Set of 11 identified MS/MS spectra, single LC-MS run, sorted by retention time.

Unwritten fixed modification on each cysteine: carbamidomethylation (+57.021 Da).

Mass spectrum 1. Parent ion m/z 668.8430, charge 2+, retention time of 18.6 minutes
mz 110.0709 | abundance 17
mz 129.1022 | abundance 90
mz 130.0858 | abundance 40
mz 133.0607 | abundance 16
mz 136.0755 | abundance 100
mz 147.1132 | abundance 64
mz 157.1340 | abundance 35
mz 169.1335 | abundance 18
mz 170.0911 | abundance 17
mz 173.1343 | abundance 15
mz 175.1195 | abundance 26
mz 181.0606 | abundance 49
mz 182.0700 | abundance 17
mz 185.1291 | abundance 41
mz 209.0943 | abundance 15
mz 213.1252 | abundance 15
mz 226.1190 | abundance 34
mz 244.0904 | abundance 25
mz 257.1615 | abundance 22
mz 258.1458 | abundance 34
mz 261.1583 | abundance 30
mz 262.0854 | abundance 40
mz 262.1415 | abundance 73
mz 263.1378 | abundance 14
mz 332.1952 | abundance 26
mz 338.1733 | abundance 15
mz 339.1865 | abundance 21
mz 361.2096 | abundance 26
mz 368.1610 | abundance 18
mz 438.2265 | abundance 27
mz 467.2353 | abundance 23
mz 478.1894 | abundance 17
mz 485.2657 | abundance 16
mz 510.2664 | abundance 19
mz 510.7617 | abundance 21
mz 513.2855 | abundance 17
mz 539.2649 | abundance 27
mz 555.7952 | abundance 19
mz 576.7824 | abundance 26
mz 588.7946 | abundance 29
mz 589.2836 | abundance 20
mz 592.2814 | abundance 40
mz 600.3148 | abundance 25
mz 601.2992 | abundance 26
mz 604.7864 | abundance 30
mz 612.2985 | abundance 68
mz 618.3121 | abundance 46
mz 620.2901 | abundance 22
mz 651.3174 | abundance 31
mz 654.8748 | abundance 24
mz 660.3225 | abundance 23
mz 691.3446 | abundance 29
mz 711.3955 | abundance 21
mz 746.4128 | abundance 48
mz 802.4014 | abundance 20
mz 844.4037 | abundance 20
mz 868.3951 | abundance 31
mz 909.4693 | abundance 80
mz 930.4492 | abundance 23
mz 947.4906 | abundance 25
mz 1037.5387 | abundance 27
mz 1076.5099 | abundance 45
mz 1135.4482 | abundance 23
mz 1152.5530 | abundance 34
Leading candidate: IADQYKEQVDK (99%)
Ion assignments:
136.08,immonium Y
129.10,y1-H2O
909.47,y7
262.14,y2
612.30,y10++
147.11,y1
746.41,y6
618.31,y5
185.13,b2
130.09,y1-NH3
157.13,a2
1152.55,y9
1037.54,y8
576.78,y9++
361.21,y3
660.32,parent-NH3++
510.76,y8-NH3++
510.27,y8-H2O++

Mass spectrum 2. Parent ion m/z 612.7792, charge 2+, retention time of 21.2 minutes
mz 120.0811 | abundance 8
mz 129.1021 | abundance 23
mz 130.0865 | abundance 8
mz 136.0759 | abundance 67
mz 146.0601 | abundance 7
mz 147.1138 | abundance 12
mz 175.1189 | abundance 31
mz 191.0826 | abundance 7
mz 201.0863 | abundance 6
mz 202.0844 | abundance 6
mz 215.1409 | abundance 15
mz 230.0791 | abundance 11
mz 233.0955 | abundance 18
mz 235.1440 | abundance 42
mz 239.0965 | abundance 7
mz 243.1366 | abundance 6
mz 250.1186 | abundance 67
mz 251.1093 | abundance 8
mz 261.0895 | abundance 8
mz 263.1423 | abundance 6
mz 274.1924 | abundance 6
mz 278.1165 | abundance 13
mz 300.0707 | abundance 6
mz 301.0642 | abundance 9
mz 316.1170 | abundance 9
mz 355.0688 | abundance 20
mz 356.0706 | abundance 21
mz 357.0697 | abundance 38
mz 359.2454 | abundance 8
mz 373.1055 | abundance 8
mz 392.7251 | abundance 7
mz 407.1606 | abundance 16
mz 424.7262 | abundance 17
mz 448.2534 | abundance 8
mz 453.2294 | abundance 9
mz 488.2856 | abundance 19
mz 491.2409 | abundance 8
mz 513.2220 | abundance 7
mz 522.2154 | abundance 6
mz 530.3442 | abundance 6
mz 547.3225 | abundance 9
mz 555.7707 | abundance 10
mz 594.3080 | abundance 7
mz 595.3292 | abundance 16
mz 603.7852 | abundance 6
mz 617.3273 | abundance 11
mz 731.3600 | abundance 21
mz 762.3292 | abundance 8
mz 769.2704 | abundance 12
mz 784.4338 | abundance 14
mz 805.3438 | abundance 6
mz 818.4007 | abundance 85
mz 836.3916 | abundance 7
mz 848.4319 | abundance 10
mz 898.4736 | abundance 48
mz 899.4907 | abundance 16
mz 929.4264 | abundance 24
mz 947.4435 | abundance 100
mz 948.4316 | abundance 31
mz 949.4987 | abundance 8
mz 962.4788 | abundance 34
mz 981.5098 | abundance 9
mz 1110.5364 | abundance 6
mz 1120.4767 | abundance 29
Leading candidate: NYESNEEAIR (99%)
Ion assignments:
947.44,y8
818.40,y7
136.08,immonium Y
250.12,a2
175.12,y1
929.43,y8-H2O
731.36,y6
488.29,y4
407.16,b3
278.12,b2
617.33,y5
261.09,b2-NH3
359.25,y3
202.08,int. SN
201.09,int. EA

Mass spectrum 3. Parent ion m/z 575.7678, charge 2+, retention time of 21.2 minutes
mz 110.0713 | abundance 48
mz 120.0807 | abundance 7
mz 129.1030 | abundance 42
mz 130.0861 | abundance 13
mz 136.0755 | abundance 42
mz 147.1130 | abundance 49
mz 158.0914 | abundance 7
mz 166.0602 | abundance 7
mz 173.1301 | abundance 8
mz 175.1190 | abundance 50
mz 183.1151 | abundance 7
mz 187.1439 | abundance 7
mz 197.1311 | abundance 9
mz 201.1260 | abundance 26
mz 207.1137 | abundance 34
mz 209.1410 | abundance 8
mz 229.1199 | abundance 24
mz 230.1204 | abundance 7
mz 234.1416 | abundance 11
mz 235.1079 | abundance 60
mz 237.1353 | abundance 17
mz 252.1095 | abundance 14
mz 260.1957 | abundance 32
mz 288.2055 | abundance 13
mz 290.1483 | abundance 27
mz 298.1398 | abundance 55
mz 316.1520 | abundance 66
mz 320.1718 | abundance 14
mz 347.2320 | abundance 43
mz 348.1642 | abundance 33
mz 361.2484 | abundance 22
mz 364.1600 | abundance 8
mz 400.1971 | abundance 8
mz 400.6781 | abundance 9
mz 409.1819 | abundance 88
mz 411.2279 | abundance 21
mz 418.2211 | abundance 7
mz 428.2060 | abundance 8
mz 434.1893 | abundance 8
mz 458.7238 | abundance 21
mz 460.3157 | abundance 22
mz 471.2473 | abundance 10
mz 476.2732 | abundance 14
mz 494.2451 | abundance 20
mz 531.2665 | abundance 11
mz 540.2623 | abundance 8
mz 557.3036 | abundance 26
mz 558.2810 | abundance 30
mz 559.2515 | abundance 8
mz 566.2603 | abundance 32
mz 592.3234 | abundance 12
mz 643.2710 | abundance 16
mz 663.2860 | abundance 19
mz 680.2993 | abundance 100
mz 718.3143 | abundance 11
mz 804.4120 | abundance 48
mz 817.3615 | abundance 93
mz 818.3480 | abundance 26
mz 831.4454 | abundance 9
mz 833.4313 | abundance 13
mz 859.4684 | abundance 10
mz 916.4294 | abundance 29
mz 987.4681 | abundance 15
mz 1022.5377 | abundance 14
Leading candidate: YAVHNFEDR (99%)
Ion assignments:
680.30,y5
817.36,y6
409.18,y6++
235.11,b2
175.12,y1
110.07,immonium H
136.08,immonium Y
207.11,a2
566.26,y4
916.43,y7
290.15,y2
458.72,y7++
494.25,y8++
663.29,y5-NH3
237.14,int. VH
987.47,y8
252.11,int. HN
209.14,int. VH-CO
120.08,immonium F
158.09,y1-NH3

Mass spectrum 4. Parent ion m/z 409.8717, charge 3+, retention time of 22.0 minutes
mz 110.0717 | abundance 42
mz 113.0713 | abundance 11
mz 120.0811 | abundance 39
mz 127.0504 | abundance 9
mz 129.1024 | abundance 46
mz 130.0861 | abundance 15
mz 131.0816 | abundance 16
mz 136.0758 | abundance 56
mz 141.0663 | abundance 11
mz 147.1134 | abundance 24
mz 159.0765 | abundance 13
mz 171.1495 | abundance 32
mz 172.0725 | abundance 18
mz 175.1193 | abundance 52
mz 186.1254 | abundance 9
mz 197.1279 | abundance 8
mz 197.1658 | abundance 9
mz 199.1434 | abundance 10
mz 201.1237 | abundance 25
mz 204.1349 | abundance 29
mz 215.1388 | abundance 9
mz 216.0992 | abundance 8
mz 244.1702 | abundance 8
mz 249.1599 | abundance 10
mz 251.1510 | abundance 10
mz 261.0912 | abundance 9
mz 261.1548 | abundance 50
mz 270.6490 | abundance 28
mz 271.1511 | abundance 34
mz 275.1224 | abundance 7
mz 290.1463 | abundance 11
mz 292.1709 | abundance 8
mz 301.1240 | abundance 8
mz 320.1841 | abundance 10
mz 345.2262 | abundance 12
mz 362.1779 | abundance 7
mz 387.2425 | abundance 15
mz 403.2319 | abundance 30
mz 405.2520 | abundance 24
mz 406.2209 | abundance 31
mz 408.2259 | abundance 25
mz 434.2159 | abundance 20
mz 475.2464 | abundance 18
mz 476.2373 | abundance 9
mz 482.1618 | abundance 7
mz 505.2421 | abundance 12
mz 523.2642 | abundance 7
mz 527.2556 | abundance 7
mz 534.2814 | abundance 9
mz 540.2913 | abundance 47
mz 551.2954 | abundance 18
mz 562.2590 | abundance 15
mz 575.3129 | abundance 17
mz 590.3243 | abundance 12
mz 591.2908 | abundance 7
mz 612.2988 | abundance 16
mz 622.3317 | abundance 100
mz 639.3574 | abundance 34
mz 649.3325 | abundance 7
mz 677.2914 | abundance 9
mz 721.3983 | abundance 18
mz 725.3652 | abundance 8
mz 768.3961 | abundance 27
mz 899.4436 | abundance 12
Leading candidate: KYIEDGNFGGK (99%)
Ion assignments:
136.08,immonium Y
261.15,y3
129.10,y1-H2O
120.08,immonium F
204.13,y2
408.23,y4
405.25,b3
147.11,y1
131.08,y3++
387.24,b3-H2O
562.26,y6-NH3
130.09,y1-NH3
505.24,y5-NH3
290.15,y6++
677.29,y7-NH3
186.13,y2-H2O
292.17,b2
Likely interfering peptide: GTGNMEVHLDR, charge 3, m/z 410.20; its peaks: b2 159.08, y1 175.12, b3 216.10, y3 403.23, y4 540.29, y5 639.36, y7 899.44

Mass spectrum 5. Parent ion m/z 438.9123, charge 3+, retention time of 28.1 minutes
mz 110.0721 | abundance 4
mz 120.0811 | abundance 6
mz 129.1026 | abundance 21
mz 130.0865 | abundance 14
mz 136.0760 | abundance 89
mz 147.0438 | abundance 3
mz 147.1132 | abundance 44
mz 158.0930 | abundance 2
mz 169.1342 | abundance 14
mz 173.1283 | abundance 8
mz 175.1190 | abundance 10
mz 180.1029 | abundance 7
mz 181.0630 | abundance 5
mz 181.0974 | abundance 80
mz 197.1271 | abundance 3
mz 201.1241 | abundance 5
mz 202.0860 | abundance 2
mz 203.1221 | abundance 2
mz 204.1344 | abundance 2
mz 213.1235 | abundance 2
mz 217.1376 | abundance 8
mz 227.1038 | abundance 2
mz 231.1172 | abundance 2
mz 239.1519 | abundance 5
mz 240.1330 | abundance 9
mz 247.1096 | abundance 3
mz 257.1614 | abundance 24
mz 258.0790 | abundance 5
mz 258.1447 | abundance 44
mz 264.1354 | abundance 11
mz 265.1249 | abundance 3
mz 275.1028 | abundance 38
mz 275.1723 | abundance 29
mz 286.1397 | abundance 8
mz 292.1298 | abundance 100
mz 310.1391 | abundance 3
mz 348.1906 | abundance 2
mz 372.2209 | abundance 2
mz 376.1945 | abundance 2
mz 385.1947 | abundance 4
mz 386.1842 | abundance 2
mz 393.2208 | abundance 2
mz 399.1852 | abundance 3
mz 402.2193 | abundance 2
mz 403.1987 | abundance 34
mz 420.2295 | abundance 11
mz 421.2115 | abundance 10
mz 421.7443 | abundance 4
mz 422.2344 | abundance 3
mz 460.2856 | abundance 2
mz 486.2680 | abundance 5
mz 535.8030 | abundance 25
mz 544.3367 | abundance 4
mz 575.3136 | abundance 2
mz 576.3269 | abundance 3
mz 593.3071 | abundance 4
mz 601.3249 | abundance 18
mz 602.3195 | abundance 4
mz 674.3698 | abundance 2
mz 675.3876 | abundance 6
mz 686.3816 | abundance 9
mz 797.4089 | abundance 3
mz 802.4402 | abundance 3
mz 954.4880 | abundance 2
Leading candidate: LMVERPESVVR (90%)
Ion assignments:
535.80,y9++
257.16,y2-NH3
601.32,y10++
175.12,y1
686.38,y6
217.14,a2
486.27,y8++
421.74,y7++
460.29,y4
954.49,y8-NH3
158.09,y1-NH3

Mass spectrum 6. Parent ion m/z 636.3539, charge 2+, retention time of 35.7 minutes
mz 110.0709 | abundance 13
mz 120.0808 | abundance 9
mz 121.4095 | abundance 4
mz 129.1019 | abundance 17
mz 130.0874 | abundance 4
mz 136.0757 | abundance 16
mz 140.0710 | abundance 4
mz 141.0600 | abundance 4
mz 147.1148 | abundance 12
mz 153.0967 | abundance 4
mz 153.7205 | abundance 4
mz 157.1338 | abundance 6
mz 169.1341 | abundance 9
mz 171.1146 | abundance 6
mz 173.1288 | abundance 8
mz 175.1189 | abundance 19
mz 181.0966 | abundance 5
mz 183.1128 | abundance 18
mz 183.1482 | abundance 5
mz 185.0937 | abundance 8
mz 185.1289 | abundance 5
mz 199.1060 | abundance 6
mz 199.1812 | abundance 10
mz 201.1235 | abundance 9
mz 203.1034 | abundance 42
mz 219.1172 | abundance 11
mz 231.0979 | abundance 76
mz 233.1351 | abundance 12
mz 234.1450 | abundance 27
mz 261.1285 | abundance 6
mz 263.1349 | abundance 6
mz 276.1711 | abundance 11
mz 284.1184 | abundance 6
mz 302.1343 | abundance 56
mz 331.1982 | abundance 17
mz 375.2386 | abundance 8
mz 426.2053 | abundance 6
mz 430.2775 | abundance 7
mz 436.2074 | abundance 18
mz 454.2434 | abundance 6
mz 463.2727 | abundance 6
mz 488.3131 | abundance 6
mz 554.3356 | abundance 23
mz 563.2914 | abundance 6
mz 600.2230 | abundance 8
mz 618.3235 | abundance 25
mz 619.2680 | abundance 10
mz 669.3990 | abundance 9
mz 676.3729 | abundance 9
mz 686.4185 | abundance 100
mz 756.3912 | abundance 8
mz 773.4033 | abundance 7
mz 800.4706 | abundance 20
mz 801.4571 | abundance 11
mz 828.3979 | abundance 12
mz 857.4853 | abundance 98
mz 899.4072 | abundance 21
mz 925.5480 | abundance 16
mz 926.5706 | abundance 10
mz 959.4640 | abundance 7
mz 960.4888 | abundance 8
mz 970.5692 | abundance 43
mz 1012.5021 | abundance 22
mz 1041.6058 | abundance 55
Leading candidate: TEALGNPTLVTR (99%)
Ion assignments:
686.42,y6
857.49,y8
231.10,b2
302.13,b3
1041.61,y10
970.57,y9
203.10,a2
800.47,y7
175.12,y1
183.11,int. VT-H2O
276.17,y2
669.40,y6-NH3
201.12,int. VT
375.24,y3
173.13,int. VT-CO
171.11,int. LG
199.11,int. PT
157.13,int. AL-CO
488.31,y4
185.13,int. AL
181.10,int. PT-H2O

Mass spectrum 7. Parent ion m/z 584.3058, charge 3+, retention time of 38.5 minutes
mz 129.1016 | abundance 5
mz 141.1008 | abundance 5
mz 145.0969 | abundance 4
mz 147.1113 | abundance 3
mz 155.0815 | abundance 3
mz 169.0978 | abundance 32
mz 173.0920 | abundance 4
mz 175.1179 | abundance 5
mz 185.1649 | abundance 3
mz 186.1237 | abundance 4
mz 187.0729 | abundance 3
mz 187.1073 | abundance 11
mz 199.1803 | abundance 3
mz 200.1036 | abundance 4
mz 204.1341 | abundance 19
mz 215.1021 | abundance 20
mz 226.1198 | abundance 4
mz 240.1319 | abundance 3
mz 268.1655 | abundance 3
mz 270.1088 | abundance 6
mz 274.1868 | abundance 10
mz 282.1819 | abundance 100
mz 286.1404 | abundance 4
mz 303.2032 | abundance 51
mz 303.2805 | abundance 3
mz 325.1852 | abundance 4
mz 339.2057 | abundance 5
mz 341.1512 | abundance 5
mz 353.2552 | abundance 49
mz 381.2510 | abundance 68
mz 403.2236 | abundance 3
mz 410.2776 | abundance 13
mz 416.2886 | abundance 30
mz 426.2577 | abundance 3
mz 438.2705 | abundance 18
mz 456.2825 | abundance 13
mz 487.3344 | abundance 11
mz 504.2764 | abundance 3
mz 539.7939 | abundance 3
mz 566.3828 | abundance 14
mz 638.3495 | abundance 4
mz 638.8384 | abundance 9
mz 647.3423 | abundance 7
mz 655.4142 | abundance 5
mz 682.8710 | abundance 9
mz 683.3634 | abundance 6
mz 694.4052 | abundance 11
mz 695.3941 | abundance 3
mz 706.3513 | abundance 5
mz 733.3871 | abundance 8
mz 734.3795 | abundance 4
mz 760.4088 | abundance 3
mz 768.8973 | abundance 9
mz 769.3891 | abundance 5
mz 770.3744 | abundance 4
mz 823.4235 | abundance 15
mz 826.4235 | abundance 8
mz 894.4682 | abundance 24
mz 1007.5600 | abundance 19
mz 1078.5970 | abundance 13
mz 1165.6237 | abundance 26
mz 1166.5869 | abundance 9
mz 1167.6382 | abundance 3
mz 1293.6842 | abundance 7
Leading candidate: VDATAQSALAEKYEVR (99%)
Ion assignments:
1165.62,y10
894.47,y7
215.10,b2
1007.56,y8
823.42,y6
1078.60,y9
187.11,a2
274.19,y2
638.84,y11-NH3++
682.87,y12++
768.90,y14++
826.42,y15++
733.39,y13++
1293.68,y11
647.34,y11++
175.12,y1
286.14,b3
638.35,y11-H2O++
403.22,y3
504.28,y8++
539.79,y9++

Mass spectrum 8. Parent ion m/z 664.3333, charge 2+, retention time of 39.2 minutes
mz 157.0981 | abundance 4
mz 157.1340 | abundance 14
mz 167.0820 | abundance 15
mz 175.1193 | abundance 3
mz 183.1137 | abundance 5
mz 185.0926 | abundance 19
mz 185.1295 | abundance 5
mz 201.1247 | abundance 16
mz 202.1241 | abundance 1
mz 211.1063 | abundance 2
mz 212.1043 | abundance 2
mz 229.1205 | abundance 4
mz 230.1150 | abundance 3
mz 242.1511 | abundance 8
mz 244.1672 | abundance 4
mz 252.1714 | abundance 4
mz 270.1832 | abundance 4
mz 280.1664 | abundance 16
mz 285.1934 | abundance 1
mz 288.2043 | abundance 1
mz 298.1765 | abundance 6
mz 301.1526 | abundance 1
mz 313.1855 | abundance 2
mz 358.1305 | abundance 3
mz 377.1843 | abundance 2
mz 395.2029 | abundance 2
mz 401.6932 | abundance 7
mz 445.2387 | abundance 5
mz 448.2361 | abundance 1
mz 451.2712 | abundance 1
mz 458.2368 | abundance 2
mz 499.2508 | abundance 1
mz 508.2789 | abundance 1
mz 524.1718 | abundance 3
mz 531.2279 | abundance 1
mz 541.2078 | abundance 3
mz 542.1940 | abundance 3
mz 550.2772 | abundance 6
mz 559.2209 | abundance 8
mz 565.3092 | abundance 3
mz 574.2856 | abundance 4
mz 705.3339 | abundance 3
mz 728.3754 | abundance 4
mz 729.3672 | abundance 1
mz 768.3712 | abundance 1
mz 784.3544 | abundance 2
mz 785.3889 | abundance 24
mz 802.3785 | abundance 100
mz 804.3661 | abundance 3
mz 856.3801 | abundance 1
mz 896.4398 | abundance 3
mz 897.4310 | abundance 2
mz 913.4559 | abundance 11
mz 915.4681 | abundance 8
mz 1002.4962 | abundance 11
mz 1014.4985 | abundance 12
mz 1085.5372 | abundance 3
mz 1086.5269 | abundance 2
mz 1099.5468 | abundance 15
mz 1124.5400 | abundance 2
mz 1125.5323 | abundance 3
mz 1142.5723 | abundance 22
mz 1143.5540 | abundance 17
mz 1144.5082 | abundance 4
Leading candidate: EVPSIPMESNPK (99%)
Ion assignments:
802.38,y7
185.09,int. PS
201.12,a2
167.08,int. PS-H2O
1099.55,y10
1002.50,y9
559.22,int. PMESN
915.47,y8
401.69,y7++
298.18,a3
550.28,y10++
445.24,y4
244.17,y2
157.10,int. PS-CO
229.12,b2
574.29,y5
705.33,y6
458.24,y8++
211.11,b2-H2O
212.10,int. NP
508.28,b5-H2O

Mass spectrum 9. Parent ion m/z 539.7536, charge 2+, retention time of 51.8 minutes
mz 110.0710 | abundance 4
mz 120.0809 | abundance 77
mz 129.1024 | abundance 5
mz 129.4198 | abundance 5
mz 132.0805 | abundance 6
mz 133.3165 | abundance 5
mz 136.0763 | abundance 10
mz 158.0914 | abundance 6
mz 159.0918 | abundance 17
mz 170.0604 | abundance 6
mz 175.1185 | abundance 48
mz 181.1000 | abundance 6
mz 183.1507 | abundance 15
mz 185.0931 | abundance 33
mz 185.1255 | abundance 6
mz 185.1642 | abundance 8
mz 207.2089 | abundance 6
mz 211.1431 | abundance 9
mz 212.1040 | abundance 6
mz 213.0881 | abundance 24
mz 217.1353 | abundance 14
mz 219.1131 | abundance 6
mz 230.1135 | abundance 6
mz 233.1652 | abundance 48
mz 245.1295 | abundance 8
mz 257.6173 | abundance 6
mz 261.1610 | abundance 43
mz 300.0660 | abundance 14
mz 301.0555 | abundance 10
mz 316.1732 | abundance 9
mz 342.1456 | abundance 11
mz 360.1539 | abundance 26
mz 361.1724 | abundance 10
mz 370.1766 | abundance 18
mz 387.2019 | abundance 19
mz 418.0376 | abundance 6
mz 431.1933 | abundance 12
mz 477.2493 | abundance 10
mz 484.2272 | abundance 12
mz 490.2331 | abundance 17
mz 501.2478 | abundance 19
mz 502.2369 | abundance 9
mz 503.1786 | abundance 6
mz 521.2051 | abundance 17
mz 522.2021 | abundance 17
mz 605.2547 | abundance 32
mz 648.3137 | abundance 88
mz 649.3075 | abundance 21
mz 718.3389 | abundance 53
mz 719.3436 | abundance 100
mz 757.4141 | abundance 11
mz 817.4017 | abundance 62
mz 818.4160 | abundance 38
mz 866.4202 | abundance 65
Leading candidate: DPFAFNPDR (99%)
Ion assignments:
719.34,y6
648.31,y5
120.08,immonium F
866.42,y7
175.12,y1
185.09,a2
360.15,b3
213.09,b2
387.20,y3
501.25,y4
370.18,y3-NH3
217.14,int. PF-CO
431.19,b4
484.23,y4-NH3
342.15,b3-H2O
245.13,int. PF
219.11,int. FA
212.10,int. NP
158.09,y1-NH3

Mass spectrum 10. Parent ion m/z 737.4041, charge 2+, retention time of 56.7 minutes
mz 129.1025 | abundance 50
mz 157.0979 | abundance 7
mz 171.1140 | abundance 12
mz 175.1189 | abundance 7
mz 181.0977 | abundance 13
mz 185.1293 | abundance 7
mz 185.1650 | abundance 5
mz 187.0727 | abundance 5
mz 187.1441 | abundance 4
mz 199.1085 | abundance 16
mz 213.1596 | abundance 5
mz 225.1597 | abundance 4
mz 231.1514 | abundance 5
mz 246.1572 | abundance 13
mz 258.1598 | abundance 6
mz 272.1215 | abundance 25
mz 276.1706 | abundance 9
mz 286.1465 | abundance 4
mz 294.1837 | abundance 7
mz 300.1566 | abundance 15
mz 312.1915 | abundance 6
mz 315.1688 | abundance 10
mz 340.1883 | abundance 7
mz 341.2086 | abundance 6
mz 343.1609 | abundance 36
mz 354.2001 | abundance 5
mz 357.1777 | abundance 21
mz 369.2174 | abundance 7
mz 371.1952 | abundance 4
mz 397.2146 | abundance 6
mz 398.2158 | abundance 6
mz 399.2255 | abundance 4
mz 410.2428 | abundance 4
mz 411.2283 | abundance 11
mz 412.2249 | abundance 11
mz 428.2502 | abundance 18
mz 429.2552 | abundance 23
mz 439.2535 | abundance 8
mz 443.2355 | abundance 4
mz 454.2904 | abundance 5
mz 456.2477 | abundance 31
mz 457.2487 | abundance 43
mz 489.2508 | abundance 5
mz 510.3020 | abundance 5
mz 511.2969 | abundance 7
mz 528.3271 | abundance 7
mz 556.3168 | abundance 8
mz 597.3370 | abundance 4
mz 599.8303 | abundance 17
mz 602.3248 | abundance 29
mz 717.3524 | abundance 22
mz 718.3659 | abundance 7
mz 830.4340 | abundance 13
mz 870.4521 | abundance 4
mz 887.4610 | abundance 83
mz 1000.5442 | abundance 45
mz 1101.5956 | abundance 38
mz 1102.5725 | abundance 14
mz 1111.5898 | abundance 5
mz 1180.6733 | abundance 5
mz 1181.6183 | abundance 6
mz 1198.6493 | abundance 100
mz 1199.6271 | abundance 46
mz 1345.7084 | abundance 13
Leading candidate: KFPTIGLDINEAR (90%)
Ion assignments:
1198.65,y11
887.46,y8
1000.54,y9
457.25,b4-NH3
1101.60,y10
343.16,int. DIN
456.25,int. LDIN
602.32,y5
717.35,y6
357.18,int. INE
599.83,y11++
199.11,int. PT
181.10,int. PT-H2O
246.16,y2
830.43,y7
1345.71,y12
171.11,int. IG
276.17,b2
294.18,int. PTI-H2O
175.12,y1
1181.62,y11-NH3
258.16,b2-H2O
312.19,int. PTI
489.25,y4
399.23,int. IGLD

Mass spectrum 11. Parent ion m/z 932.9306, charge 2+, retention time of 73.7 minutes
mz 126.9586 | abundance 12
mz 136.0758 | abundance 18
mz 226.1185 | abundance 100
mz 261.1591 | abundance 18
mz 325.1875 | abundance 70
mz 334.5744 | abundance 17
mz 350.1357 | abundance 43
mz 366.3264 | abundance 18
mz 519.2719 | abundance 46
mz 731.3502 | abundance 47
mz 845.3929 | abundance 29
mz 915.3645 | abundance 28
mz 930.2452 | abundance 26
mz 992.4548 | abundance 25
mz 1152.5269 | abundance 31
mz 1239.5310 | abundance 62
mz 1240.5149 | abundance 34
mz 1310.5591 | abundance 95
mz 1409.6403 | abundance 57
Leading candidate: VMPQVASCFNPDAWSR (90%)
Ion assignments:
226.12,int. PQ
1310.56,y11
325.19,int. PQV
1239.53,y10
1409.64,y12
731.35,y6
519.27,y4
845.39,y7
992.45,y8

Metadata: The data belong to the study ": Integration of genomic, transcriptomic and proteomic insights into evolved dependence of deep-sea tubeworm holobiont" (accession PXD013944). Sample conditions: organism: Paraescarpia echinospica with endosymbiont; material: trophosome; setting: deep-sea cold seep. Digest: trypsin. The mass spectrometer was LTQ Orbitrap.